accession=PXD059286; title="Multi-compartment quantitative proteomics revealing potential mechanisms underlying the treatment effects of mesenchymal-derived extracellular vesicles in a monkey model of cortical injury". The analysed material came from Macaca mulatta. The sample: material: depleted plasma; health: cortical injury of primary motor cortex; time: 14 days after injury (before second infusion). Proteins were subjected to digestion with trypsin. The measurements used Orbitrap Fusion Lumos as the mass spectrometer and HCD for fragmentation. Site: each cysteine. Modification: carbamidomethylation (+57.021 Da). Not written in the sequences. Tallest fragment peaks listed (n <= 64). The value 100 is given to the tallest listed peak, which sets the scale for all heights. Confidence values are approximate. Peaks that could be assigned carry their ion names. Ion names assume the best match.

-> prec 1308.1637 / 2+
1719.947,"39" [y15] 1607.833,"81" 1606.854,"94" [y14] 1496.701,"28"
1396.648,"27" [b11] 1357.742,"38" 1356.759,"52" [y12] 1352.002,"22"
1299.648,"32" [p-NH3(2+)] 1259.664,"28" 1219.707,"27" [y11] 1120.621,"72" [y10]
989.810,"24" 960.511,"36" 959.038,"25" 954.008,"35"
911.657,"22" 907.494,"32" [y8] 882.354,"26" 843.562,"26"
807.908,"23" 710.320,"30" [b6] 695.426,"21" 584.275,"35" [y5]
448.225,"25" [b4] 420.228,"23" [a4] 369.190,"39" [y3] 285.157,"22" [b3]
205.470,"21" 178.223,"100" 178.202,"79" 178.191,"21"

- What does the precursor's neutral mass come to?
  2614.313 Da = 2 × (m/z − 1.00728).

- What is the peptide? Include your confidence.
  VANYFDWISYHVGRPLISQHNV
Conf.: 99%